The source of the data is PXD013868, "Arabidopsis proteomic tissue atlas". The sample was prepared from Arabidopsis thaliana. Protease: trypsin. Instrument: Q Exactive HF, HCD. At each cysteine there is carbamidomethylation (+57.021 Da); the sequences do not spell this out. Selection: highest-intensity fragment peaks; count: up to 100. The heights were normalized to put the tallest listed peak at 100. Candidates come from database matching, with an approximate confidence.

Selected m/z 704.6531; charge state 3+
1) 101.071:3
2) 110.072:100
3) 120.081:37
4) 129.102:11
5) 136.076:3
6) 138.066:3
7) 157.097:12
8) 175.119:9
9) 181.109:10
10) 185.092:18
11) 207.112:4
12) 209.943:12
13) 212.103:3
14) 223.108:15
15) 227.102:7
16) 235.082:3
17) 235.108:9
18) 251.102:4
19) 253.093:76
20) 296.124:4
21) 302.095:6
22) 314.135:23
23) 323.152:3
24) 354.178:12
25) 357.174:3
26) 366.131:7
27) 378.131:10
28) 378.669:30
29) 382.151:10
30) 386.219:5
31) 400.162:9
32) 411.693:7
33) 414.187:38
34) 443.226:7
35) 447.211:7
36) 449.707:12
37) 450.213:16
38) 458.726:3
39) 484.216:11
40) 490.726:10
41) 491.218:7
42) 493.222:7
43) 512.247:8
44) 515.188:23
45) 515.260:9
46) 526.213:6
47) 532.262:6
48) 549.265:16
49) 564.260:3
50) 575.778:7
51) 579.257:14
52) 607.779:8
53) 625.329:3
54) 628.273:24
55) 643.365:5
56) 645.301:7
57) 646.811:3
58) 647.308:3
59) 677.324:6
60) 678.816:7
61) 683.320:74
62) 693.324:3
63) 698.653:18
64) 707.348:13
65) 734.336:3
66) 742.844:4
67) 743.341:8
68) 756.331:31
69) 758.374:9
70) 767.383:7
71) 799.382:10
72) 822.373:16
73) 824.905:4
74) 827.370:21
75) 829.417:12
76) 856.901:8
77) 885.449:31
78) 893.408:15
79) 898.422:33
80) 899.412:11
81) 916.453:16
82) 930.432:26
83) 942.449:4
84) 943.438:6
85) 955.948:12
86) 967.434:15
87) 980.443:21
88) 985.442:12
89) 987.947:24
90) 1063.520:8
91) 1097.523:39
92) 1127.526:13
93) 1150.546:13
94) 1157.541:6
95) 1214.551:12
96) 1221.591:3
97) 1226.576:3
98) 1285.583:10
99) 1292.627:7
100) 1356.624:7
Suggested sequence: HDFDLQAASFSADKEQM[+15.9949]R (99%)
Mods: oxidation on M17
Precursor mass error: -0.2 ppm
Share of listed intensity explained: 73%
Neutral mass: 2110.937 Da
Labelled peaks: 110.072: imm(H), 253.093: b2+, 683.320: p-CH4SO+++, 414.187: b7++, 120.081: imm(F), 756.331: b6+, 378.669: b6++, 930.432: y16++, 987.947: y17++, 628.273: b5+, 515.188: b4+, 827.370: b7+, 980.443: y8+, 698.653: p-H2O+++, 450.213: y3+, 822.373: y6+, 916.453: y8-CH4SO+, 893.408: y7+, 967.434: b9-H2O+, 579.257: y4+, 1127.526: y9+, 1150.546: y10-CH4SO+, 707.348: y5+, 955.948: y17-CH4SO++, 985.442: b9+, 1214.551: y10+, 829.417: y7-CH4SO+, 354.178: y5++, 449.707: b8++, 484.216: b9-H2O++, 378.131: DFD internal, 799.382: y14++, 382.151: b3-H2O+, 490.726: y8++, 1285.583: y11+, 758.374: y6-CH4SO+, 235.108: SF internal, 400.162: b3+, 175.119: y1+, 515.260: y4-CH4SO+, 607.779: y10++, 1063.520: y9-CH4SO+, 856.901: y15++, 493.222: b9++, 575.778: y10-CH4SO++, 411.693: y6++, 678.816: y12++, 447.211: y7++, 767.383: y14-CH4SO++, 1292.627: y12-CH4SO+, 1356.624: y12+, 532.262: y9-CH4SO++, 824.905: y15-CH4SO++, 742.844: y13++, 207.112: SF-CO internal, 564.260: y9++, 1221.591: y11-CH4SO+, 101.071: imm(Q), 235.082: b2-H2O+, 458.726: y8-CH4SO++, 357.174: DLQ internal, 647.308: y12-CH4SO++ M+1, 646.811: y12-CH4SO++, 734.336: y13-NH3++